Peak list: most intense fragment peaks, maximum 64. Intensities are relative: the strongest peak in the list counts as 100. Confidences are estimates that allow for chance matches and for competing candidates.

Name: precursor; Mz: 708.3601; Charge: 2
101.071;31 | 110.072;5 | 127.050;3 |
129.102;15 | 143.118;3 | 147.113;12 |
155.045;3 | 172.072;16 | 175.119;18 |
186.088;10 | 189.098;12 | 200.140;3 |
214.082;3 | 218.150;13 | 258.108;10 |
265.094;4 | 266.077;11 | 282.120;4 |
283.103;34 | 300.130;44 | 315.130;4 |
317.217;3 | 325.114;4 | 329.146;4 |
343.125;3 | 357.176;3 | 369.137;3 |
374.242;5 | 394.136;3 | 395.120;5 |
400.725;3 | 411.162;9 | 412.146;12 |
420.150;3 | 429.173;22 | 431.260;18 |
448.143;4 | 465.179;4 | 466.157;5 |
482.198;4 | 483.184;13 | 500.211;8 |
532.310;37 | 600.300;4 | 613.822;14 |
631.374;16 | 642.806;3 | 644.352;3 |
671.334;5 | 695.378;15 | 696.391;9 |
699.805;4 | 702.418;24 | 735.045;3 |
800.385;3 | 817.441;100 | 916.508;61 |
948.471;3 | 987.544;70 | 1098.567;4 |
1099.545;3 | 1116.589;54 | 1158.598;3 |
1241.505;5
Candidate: NGQEAVDAVTGGVAK (0.99)
Monoisotopic mass: 1414.7052 Da; Mass error: +0.3 ppm; Explained intensity: 81%; Cleavages seen: 13 of 14; Species: Paracoccus denitrificans; Residues the ladder does not order: N1-G2
Matched peaks: 147.113 -> y1, 218.150 -> y2, 317.217 -> y3, 374.242 -> y4, 431.260 -> y5, 532.310 -> y6, 631.374 -> y7, 702.418 -> y8, 817.441 -> y9, 916.508 -> y10, 987.544 -> y11, 1116.589 -> y12, 172.072 -> b2, 300.130 -> b3, 429.173 -> b4, 500.211 -> b5, 129.102 -> y1-18, 200.140 -> y2-18, 1098.567 -> y12-18, 613.822 -> y13-18^2, 155.045 -> b2-17, 282.120 -> b3-18, 283.103 -> b3-17, 411.162 -> b4-18, 412.146 -> b4-17, 482.198 -> b5-18, 483.184 -> b5-17, 186.088 -> int GQ, 258.108 -> int QE, 315.130 -> int GQE, 329.146 -> int QEA, 357.176 -> int AVDA, 101.071 -> Q immonium

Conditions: organism=Paracoccus denitrificans SD1. Sample conditions: material: cells. Protein digestion was performed with trypsin. Note that the data were acquired on Orbitrap Exploris 480 with HCD fragmentation.